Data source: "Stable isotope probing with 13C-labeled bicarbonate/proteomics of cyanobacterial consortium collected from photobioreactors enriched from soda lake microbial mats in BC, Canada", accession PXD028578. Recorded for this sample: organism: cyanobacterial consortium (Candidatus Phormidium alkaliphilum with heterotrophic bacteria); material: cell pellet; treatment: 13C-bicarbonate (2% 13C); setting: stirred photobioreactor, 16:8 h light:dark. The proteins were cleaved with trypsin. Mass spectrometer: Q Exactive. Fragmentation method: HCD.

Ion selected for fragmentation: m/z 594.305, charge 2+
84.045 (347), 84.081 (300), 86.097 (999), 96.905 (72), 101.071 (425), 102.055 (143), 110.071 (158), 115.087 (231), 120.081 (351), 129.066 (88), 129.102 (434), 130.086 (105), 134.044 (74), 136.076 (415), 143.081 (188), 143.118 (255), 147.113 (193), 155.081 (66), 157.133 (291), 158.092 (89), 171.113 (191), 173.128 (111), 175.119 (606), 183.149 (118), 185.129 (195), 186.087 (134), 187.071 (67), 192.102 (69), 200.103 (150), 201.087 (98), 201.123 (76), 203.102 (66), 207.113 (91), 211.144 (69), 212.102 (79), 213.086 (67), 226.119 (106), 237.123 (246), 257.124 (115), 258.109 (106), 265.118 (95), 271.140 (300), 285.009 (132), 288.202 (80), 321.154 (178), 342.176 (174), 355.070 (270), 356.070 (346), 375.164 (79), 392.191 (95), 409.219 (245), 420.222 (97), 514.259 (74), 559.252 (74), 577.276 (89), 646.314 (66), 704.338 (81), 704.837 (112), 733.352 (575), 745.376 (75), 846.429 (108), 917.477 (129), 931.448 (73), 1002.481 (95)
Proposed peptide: AAQALPTDSWK
Match confidence: very strong
Modifications: none | Formula: C53H82N14O17 | Monoisotopic mass: 1186.5982 Da | Backbone bonds with an ion: 6 of 10 | Precursor neutral mass: 1186.595 Da | Residues the ladder does not order: P6-D8, S9-W10
Fragment matches: y1 = 147.113, y3 = 420.222, y6 = 733.352, y7 = 846.429, y8 = 917.477, b2 = 143.081, b3 = 271.140, b4 = 342.176, y1-18 = 129.102, y1-17 = 130.086, y9-18(2+) = 514.259, a2 = 115.087, Q-17 immonium = 84.045, K-17 immonium = 84.081, L/I immonium = 86.097, Q immonium = 101.071